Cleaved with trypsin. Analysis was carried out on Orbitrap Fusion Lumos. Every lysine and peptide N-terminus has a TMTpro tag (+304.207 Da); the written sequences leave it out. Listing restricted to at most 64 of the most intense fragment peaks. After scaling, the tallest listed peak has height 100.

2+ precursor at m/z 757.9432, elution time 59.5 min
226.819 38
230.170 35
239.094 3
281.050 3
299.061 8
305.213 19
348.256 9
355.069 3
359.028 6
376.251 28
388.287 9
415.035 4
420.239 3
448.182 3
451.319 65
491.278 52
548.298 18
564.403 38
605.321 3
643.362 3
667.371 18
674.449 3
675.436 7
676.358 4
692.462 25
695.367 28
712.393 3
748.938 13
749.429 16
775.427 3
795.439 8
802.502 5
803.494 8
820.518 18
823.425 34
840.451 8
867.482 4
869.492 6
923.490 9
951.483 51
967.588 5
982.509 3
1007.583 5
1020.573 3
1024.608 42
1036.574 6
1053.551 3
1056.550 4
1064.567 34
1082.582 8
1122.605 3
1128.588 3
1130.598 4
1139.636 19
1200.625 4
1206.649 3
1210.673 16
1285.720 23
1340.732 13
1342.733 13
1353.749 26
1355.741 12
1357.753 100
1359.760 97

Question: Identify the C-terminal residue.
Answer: K, lysine.

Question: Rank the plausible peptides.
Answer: ADGFQQLK (confident)

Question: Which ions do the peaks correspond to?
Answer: 451.319 (y1); 564.403 (y2); 692.462 (y3); 820.518 (y4); 967.588 (y5); 1024.608 (y6); 1139.636 (y7); 376.251 (b1); 491.278 (b2); 548.298 (b3); 695.367 (b4); 823.425 (b5); 951.483 (b6); 1064.567 (b7); 674.449 (y3-H2O); 675.436 (y3-NH3); 803.494 (y4-NH3); 1007.583 (y6-NH3); 1122.605 (y7-NH3); 348.256 (a1); 667.371 (a4); 923.490 (a6); 1036.574 (a7); 748.938 (parent-H2O++); 749.429 (parent-NH3++); 448.182 (DGFQ internal); 305.213 (cleaved tag)